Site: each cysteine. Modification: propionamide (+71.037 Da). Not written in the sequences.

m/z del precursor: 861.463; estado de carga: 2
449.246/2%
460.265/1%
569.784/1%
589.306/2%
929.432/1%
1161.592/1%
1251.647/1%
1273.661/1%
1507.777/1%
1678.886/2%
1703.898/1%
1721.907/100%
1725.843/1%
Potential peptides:
1) TLAYIITELDERER (fairly high, 90%)
Modifications: none
Backbone bonds with an ion: 4 of 13
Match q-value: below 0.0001
From protein: V-type proton ATPase subunit D (ATP6V1D, Q9Y5K8)
Order not fixed by the main ion series: T1-L2, A3-Y4, I5-D10, R12-R14
Assigned peaks: 449.246 (b4) | 460.265 (y3) | 589.306 (y4) | 929.432 (y7-NH3) | 1273.661 (y10) | 1507.777 (y12) | 1721.907 (precursor)

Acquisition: The sample was prepared from Homo sapiens. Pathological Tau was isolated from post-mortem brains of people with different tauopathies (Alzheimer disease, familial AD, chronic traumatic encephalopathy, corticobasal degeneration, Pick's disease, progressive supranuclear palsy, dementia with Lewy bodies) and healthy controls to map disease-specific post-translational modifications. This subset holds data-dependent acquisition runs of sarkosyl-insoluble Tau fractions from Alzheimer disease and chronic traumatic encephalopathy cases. Experimental condition: material: cerebral cortex; clinical group: Alzheimer disease; extract: sarkosyl-insoluble fraction. Protein digestion was performed with trypsin. Instrument of acquisition: timsTOF Pro.